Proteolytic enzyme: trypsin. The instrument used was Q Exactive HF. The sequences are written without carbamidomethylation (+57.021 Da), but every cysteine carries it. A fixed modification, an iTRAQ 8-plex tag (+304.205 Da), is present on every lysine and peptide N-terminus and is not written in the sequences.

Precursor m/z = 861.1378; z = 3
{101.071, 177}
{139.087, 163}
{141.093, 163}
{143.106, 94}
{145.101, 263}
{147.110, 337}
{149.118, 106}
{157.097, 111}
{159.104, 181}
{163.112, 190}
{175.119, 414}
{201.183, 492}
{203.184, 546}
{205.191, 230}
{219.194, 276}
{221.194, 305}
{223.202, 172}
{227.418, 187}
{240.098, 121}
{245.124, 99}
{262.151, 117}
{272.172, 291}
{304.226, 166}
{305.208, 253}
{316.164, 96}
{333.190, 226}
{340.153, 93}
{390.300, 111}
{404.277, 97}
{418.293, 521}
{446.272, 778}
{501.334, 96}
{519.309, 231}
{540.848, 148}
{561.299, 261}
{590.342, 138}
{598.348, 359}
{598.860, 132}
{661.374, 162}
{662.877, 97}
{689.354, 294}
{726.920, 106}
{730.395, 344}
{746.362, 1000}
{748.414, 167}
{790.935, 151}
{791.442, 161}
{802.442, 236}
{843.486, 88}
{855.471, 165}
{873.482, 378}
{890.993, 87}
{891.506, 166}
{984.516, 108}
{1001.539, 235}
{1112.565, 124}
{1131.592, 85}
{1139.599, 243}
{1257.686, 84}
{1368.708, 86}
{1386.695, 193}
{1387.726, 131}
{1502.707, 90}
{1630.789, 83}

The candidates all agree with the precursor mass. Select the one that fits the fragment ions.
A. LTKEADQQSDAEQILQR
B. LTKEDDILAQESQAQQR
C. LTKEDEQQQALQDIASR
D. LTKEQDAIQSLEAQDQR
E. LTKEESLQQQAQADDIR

Answer: C
Totals of matched b and y ions: 4 for A, 5 for B, 16 for C, 4 for D and 4 for E.

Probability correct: 0.99
Explained peaks:
immonium Q: 101.07
y1: 175.12
y2-NH3: 245.12
y2: 262.15
y3-NH3: 316.16
y3: 333.19
a1: 390.30
b1: 418.29
y4: 446.27
b2-H2O: 501.33
b4++: 540.85
y5: 561.30
b6++: 662.88
y6: 689.35
b7++: 726.92
b8++: 790.94
b8++ M+1: 791.44
y7: 802.44
p-NH3+++: 855.47
y8: 873.48
y9-NH3: 984.52
y9: 1001.54
y10-NH3: 1112.57
y12-H2O: 1368.71
y12: 1386.70
y14: 1630.79